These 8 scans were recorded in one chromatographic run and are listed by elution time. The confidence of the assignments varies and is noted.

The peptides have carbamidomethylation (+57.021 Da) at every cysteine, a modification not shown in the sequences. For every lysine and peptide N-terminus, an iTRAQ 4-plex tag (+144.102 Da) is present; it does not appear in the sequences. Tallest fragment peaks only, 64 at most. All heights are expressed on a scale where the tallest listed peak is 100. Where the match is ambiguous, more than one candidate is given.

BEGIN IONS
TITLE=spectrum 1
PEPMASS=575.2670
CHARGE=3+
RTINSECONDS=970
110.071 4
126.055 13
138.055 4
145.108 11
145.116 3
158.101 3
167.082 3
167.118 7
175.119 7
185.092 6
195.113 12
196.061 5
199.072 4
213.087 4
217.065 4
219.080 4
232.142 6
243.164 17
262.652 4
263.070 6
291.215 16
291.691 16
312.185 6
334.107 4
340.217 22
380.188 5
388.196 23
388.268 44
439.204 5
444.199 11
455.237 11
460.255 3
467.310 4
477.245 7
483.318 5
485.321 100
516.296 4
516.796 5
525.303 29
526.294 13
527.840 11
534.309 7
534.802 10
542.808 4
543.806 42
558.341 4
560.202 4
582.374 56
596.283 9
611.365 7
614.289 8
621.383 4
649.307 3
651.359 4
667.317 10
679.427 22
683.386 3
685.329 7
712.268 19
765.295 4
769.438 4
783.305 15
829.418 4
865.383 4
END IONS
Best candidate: SSS(ph)PEAM(ox)DPPPPK
P(correct): 85%
Next best: SS(ph)SPEAM(ox)DPPPPK 15%
The site of the modification is ambiguous.
Precursor mass error: +0.7 ppm
Species: Homo sapiens
Peak labels under the best match: int(PP-CO) at 167.118, int(DP-CO) at 185.092, int(PP) at 195.113, int(DP) at 213.087, int(AM(ox)) at 219.080, b1 at 232.142, y3²⁺ at 243.164, int(M(ox)D) at 263.070, y1 at 291.215, y4²⁺ at 291.691, int(AM(ox)D) at 334.107, y5²⁺ at 340.217, b3-H3PO4 at 388.196, y2 at 388.268, y3-H2O at 467.310, y3 at 485.321, int(PEAM(ox)D) at 560.202, y4 at 582.374, b5-H3PO4 at 614.289, y5 at 679.427, b6-H3PO4 at 685.329, b5 at 712.268, b6-H2O at 765.295, b6 at 783.305

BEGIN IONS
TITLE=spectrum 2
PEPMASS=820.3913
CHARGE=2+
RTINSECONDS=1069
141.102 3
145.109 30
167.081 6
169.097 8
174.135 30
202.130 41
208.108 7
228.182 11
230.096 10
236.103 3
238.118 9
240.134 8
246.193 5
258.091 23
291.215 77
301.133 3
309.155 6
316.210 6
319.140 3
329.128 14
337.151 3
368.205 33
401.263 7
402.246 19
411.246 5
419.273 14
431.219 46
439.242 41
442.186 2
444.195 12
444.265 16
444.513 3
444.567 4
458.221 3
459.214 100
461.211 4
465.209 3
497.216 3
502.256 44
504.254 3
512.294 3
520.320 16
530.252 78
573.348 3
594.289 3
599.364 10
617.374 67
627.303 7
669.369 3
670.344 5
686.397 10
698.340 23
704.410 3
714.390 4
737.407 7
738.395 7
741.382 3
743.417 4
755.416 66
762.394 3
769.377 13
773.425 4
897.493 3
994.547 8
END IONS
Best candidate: GPCAPAASS(ph)PTQK
P(correct): 55%
Next best: GPCAPAAS(ph)SPTQK 45%
The site of the modification is ambiguous.
Species: Homo sapiens
Peak labels under the best match: int(AP-CO) at 141.102, whole tag at 145.109, int(AP) at 169.097, a1 at 174.135, b1 at 202.130, int(PC-CO) at 230.096, int(APA) at 240.134, int(PC) at 258.091, y1 at 291.215, int(PCA) at 329.128, y2-H2O at 401.263, y2-NH3 at 402.246, y2 at 419.273, a3 at 431.219, b3 at 459.214, int(PCAPA) at 497.216, a4 at 502.256, y3 at 520.320, b4 at 530.252, y4-H2O at 599.364, y4 at 617.374, b5 at 627.303, a6 at 670.344, y5-H3PO4 at 686.397, b6 at 698.340, a7 at 741.382, b7 at 769.377, y6-H3PO4 at 773.425

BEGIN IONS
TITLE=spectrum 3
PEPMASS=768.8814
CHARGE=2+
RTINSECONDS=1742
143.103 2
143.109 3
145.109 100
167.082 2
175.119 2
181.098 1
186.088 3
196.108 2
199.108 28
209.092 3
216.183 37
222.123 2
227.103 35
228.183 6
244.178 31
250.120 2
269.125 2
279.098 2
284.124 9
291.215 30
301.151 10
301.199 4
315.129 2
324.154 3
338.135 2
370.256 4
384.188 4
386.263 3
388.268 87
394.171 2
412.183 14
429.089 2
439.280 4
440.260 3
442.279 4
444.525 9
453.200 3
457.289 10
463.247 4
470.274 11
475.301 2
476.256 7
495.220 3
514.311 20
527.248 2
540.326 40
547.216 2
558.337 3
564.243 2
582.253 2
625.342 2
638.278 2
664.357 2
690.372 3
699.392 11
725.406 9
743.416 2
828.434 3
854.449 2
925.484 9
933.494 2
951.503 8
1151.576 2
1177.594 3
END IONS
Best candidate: VPEPEGQT(ph)SPK
P(correct): 55%
Next best: VPEPEGQTS(ph)PK 40%
The site of the modification is ambiguous.
Species: Homo sapiens
Peak labels under the best match: whole tag at 145.109, a1 at 216.183, b1 at 244.178, int(PEG) at 284.124, y1 at 291.215, int(EGQ) at 315.129, int(PEP) at 324.154, y2-H2O at 370.256, y2 at 388.268, int(PEGQ) at 412.183, a3 at 442.279, int(PEPE) at 453.200, y3-H2O at 457.289, b3 at 470.274, y3 at 475.301, y4-H3PO4 at 558.337, int(PEPEGQ) at 638.278, y6-H3PO4 at 743.416

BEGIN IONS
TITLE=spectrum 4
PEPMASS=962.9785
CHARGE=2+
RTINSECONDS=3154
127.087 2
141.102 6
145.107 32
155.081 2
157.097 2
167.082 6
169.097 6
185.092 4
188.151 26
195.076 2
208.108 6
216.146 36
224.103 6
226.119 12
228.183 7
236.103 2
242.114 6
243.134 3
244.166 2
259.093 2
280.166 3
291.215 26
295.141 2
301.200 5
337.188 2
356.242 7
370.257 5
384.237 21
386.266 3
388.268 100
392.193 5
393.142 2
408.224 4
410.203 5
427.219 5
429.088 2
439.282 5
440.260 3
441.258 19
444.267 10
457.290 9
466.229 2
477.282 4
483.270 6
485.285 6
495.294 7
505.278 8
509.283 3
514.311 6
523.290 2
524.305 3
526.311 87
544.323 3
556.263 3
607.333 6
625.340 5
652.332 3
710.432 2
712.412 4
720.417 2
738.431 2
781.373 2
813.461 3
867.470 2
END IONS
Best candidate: APAGPSLEETSVSS(ph)PK
P(correct): 90%
Next best: -
Precursor mass error: -0.5 ppm
Species: Homo sapiens
Peak labels: int(GP-CO) at 127.087, int(PA-CO) at 141.102, int(GP) at 155.081, int(PS-CO) at 157.097, int(PS-H2O) at 167.082, int(PA) at 169.097, int(PS) at 185.092, a1 at 188.151, b1 at 216.146, int(GPS-H2O) at 224.103, int(PAG) at 226.119, int(GPS) at 242.114, int(LE) at 243.134, int(EE) at 259.093, y1 at 291.215, a3 at 356.242, y2-H2O at 370.257, b3 at 384.237, y2 at 388.268, int(PAGPS) at 410.203, int(PSLE) at 427.219, b4 at 441.258, y3-H3PO4 at 457.290, int(PAGPSL) at 523.290, y4-H3PO4 at 544.323, int(PSLEE) at 556.263, b6-H2O at 607.333, b6 at 625.340, a7 at 710.432, b7-H2O at 720.417, b7 at 738.431, b8 at 867.470

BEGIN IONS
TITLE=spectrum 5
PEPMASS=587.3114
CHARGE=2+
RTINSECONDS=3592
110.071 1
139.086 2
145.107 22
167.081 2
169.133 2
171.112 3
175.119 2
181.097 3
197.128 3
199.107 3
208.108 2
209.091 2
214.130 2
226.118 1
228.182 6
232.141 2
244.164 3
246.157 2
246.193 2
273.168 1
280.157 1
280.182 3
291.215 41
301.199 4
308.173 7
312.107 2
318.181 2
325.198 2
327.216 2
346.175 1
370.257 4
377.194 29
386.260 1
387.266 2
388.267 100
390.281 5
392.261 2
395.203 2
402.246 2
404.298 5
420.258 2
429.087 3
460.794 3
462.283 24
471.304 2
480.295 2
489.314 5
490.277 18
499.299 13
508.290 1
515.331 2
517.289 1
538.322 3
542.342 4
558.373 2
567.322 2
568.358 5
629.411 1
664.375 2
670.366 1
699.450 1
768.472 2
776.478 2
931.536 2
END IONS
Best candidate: YS(ph)LPTPK
P(correct): 90%
Next best: YSLPT(ph)PK 5%
The site of the modification is ambiguous.
Precursor mass error: -0.3 ppm
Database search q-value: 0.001
Species: Homo sapiens
Peak labels under the best match: whole tag at 145.107, int(PT-CO) at 171.112, int(PT-H2O) at 181.097, int(PT) at 199.107, y1 at 291.215, b1 at 308.173, y2-H2O at 370.257, b2-H3PO4 at 377.194, y2 at 388.267, y3-H2O at 471.304, y3 at 489.314, b3-H3PO4 at 490.277, p-H3PO4²⁺ at 538.322, y4-H2O at 568.358, y5 at 699.450, y6-H3PO4 at 768.472

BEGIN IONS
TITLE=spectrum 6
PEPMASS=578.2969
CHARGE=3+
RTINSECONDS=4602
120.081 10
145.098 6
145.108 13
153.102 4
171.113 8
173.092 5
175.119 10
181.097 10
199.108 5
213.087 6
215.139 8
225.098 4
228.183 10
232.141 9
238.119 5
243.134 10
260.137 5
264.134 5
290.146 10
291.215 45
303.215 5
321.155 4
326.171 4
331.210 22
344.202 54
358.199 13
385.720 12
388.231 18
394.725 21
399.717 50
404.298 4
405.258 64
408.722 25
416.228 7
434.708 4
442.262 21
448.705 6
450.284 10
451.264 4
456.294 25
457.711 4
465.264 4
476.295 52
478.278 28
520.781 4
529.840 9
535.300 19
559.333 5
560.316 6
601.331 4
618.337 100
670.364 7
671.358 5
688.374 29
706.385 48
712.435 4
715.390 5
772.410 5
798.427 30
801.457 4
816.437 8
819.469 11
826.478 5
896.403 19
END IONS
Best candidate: SVFGT(ph)PTLETANK
P(correct): 99%
Next best: -
Precursor mass error: +0.0 ppm
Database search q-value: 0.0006
Species: Homo sapiens
Peak labels: immonium F at 120.081, int(TA-CO) at 145.098, whole tag at 145.108, int(PT-CO) at 171.113, int(TA) at 173.092, int(PT-H2O) at 181.097, int(PT) at 199.108, int(TL) at 215.139, b1 at 232.141, int(LE) at 243.134, y1 at 291.215, a2 at 303.215, b2 at 331.210, y2-NH3 at 388.231, y2 at 405.258, a3 at 450.284, y3 at 476.295, b3 at 478.278, b4 at 535.300, y4-H2O at 559.333, y4-NH3 at 560.316, b5-H3PO4 at 618.337, y5-H2O at 688.374, y5 at 706.385, b6-H3PO4 at 715.390, y6-H2O at 801.457, b7-H3PO4 at 816.437, y6 at 819.469, b7-H2O at 896.403

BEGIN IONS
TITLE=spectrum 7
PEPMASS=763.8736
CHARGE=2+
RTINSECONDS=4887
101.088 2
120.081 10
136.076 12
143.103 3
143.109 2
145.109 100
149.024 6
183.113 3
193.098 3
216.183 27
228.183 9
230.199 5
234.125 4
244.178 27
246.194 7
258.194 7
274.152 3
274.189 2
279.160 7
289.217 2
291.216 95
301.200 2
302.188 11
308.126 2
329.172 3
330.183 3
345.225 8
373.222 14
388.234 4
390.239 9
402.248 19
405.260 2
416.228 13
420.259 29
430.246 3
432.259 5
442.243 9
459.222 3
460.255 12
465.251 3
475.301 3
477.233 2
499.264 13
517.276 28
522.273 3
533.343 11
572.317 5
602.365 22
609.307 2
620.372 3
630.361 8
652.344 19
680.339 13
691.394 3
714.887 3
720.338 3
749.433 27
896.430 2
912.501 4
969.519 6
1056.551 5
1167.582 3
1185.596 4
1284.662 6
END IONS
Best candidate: VESGYFS(ph)LEK
P(correct): 99%
Next best: -
Precursor mass error: +1.1 ppm
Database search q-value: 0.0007
Species: Homo sapiens
Peak labels: immonium F at 120.081, immonium Y at 136.076, whole tag at 145.109, a1 at 216.183, b1 at 244.178, y1-NH3 at 274.189, y1 at 291.216, int(SGY) at 308.126, a2 at 345.225, b2 at 373.222, y2-H2O at 402.248, y2 at 420.259, a3 at 432.259, b3-H2O at 442.243, b3 at 460.255, b4-H2O at 499.264, b4 at 517.276, y3 at 533.343, y4-H3PO4 at 602.365, a5 at 652.344, b5 at 680.339, p-H3PO4²⁺ at 714.887, y5-H3PO4 at 749.433, b7-H3PO4 at 896.430, y6-H3PO4 at 912.501, y7-H3PO4 at 969.519, y8-H3PO4 at 1056.551, y9-H3PO4 at 1185.596

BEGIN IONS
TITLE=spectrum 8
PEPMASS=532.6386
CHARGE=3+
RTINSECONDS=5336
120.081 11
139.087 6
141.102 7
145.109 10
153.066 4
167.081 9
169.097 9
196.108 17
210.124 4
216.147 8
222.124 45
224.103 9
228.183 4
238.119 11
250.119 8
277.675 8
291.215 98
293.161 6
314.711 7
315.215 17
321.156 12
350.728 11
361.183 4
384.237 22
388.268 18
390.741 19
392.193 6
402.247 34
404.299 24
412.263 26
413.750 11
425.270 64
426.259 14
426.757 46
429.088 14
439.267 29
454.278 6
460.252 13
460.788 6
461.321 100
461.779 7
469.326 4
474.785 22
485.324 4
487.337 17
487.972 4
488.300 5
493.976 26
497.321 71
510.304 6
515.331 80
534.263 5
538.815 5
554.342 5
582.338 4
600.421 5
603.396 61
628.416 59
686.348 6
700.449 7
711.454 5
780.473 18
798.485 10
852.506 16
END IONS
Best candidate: AVSLLTS(ph)PAAGIK
P(correct): 70%
Next best: AVSLLT(ph)SPAAGIK 25%
The site of the modification is ambiguous.
Species: Homo sapiens
Peak labels under the best match: int(PA-CO) at 141.102, whole tag at 145.109, int(PA) at 169.097, b1 at 216.147, y1 at 291.215, b2 at 315.215, y6²⁺ at 350.728, b3-H2O at 384.237, b3 at 402.247, y2 at 404.299, y3 at 461.321, a4 at 487.337, b4-H2O at 497.321, b4 at 515.331, a5 at 600.421, y5 at 603.396, b5 at 628.416, y6 at 700.449, b6-H2O at 711.454, b7-H3PO4 at 798.485

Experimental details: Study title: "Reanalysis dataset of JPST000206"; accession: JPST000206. Organism: Homo sapiens. IMAC phosphopeptide enrichment, iTRAQ labelling (metastatic 116/117, parent 114/115), SCX fractionation, reversed-phase LC-MS/MS on LTQ Orbitrap Velos with HCD or CID fragmentation. Experimental condition: strain: HCT116; material: cells; extract: IMAC phosphopeptide enrichment; itraq mix: metastatic clone (116, 117) and non-metastatic parent clone (114, 115). Protein digestion was performed with trypsin. Tandem mass spectra were obtained on LTQ Orbitrap Velos.